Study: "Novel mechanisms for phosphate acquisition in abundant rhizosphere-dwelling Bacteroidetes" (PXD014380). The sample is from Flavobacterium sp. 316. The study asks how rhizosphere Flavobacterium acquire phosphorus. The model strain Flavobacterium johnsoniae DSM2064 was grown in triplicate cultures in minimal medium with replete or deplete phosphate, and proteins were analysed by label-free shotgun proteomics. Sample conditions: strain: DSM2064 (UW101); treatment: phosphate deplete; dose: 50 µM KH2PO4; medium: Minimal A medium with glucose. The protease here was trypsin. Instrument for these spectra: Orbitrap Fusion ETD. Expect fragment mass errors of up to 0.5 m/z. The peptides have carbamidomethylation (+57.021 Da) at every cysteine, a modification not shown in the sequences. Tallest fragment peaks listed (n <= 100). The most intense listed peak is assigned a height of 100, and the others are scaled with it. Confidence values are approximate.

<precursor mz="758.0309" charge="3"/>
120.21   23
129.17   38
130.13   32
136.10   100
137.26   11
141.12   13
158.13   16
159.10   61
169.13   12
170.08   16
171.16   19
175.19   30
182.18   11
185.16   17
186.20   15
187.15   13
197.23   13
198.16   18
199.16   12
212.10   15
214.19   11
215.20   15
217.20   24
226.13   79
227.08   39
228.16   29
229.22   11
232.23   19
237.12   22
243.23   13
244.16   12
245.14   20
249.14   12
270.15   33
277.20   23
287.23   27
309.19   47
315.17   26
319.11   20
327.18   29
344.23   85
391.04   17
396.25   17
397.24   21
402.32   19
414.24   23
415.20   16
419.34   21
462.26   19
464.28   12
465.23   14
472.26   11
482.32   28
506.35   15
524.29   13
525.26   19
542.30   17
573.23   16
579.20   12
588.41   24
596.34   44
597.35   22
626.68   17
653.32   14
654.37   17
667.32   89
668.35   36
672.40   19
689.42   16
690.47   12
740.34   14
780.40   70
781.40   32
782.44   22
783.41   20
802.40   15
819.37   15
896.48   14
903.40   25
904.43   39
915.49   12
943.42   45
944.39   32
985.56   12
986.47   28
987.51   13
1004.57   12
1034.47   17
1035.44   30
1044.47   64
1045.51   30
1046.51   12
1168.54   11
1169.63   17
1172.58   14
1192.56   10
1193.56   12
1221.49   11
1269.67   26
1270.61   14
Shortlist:
- QWVQFENAPQTYLANYSGR, probability 99%
Mass error: -0.0 ppm; Cleavages seen: 15 of 18
Peak annotations: 120.21 Imm-F, 136.10 Imm-Y, 158.13 y1-NH3 or b2(2+), 159.10 Imm-W, 175.19 y1, 232.23 y2, 315.17 b2, 319.11 y3, 396.25 b3-H2O, 414.24 b3, 465.23 y4-NH3, 472.26 y8(2+), 482.32 y4, 524.29 b4-H2O, 525.26 b4-NH3, 542.30 b4, 596.34 y5, 597.35 y5 M+1, 667.32 y6, 668.35 y6 M+1, 689.42 b5, 780.40 y7, 781.40 y7 M+1, 904.43 a7, 943.42 y8, 944.39 y8 M+1, 986.47 b8-NH3, 987.51 b8-NH3 M+1, 1044.47 y9, 1045.51 y9 M+1, 1172.58 y10, 1269.67 y11, 1270.61 y11 M+1